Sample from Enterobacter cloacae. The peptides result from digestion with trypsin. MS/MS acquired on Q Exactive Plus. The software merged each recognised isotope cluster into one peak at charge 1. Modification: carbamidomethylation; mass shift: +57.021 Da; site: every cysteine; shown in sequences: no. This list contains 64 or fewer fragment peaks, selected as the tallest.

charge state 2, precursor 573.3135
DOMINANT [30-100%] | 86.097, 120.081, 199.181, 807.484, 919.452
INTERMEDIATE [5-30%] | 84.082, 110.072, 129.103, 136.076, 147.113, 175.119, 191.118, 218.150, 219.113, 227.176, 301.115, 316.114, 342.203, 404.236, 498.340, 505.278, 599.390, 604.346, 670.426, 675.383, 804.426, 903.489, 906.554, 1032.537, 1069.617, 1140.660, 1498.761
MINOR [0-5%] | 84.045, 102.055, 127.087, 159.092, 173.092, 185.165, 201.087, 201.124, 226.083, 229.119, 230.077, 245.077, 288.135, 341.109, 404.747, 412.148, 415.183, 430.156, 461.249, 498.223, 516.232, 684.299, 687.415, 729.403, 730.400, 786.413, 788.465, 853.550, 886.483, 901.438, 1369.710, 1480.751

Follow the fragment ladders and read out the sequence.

Neutral mass 1144.612 Da (precursor m/z 573.3135, 2+).

y ions: C-terminus first, starting mass water plus a proton (19.018):
y1 147.113: +128.095 = K
y2 218.150: +71.037 = A
y4 505.278: +287.128 = a mass that would fit M + R, or T + W
y5 604.346: +99.068 = V
y6 675.383: +71.037 = A
y7 804.426: +129.043 = E
y8 919.452: +115.026 = D
y9 1032.537: +113.085 = L/I
Gap between the last y ion and the whole peptide (MH+): 113.08 = L/I

With a proton (1.007) as the starting point, the b ladder from the N-terminus reads:
b2 227.176: +226.169 = maybe L/I + L/I
b3 342.203: +115.027 = D

Partial sequence: LLDEAV[287.128]AK. Mass does not tell L from I, so L stands for either.

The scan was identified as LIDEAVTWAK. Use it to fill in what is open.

287.128 = TW (calculated 287.127)
Total: 1144.613 Da calculated, 1144.612 Da from the precursor.

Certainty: firm
Peaks accounted for:
- y1, 147.113
- y2, 218.150
- y4, 505.278
- y5, 604.346
- y6, 675.383
- y7, 804.426
- y8, 919.452
- y9, 1032.537
- b2, 227.176
- b3, 342.203
- y1-H2O, 129.103
- y2-NH3, 201.124
- y7-H2O, 786.413
- y8-H2O, 901.438
- a2, 199.181
- int. EA-CO, 173.092
- int. EA, 201.087
- int. ID, 229.119
- int. DE, 245.077
- int. TW, 288.135
- int. DEA, 316.114
- int. DEAV, 415.183
- Imm-E-H2O, 84.045
- Imm-K-NH3, 84.082
- Imm-L/I, 86.097
- Imm-E, 102.055
- Imm-W, 159.092